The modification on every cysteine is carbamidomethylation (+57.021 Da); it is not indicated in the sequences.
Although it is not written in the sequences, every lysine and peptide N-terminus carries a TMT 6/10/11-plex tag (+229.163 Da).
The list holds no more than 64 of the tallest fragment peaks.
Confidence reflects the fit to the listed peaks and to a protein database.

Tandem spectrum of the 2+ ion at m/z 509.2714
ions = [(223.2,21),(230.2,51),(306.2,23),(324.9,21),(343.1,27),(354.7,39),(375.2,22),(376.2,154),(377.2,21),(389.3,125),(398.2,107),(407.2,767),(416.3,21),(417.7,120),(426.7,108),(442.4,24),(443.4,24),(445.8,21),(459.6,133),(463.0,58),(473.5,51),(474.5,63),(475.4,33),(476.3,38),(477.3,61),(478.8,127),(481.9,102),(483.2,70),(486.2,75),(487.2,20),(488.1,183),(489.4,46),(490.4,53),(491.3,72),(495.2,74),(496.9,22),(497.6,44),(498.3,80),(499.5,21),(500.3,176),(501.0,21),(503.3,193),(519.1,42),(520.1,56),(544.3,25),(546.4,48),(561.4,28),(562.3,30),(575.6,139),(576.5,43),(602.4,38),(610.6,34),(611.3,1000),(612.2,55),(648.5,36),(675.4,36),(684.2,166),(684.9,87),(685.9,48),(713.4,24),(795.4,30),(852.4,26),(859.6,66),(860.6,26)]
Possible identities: {"HMLPSGF": "90%"}
Formula: C44[13C]4H73N10[15N]O11S | Calculated mass: 1016.5316 Da | Backbone bonds with an ion: 4 of 6 | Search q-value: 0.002 | Measured neutral mass: 1016.528 Da | Cleavage: one end was not made by the enzyme | Stretches of unproven order: H1-M2, P4-S5
Annotation: y2 223.2 | y4-H2O or b5-H2O++ 389.3 | b5++ 398.2 | y4 407.2 | b6++ 426.7 | b2 498.3 | b2 iso1 499.5 | precursor-H2O++ 500.3 | b3 611.3 | b3 iso1 612.2 | b5 795.4 | b6 852.4

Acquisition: Sample organism: Rattus norvegicus. Protease: trypsin. Mass spectrometer: Orbitrap Fusion Lumos. Fragmentation method: CID. Fragments were measured at unit resolution, so match them within 0.5 m/z.